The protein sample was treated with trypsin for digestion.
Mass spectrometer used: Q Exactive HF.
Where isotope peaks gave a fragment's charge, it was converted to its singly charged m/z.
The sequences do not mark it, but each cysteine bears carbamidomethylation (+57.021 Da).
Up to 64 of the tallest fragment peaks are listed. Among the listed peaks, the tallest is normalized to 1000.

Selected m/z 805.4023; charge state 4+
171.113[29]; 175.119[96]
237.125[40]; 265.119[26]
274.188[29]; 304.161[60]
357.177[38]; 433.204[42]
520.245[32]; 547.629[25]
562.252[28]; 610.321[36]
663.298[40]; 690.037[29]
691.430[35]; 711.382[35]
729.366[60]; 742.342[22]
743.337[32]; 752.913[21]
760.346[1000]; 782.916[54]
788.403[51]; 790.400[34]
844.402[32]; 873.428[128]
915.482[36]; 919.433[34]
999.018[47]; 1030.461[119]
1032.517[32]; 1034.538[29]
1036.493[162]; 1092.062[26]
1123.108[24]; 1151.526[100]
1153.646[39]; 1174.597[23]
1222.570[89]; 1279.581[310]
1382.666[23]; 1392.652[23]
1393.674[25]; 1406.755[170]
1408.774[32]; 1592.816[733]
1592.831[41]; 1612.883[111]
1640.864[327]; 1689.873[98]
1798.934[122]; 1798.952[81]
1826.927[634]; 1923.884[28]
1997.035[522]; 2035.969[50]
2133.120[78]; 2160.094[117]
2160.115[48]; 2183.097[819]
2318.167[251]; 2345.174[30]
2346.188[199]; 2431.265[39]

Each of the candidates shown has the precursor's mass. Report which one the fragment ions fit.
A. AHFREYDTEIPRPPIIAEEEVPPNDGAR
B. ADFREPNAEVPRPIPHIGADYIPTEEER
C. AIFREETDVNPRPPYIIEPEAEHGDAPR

ADFREPNAEVPRPIPHIGADYIPTEEER, option B.

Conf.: 99%
Ions assigned: y1 175.119; y2 304.161; y3 433.204; y4 562.252; y5 663.298; y6 760.346; y7 873.428; y8 1036.493; y9 1151.526; y10 1222.570; y11 1279.581; y12 1392.652; y20 2318.167; b9 1030.461; b12 1382.666; b14 1592.816; b15 1689.873; b16 1826.927; b18 1997.035; b18^2 999.018; b19^2 1034.538; b19^3 690.037; b20 2183.097; b20^2 1092.062; b21 2346.188; y6-H2O 742.342; b14-NH3^2 788.403; a16 1798.934; internal IG 171.113; internal IGAD 357.177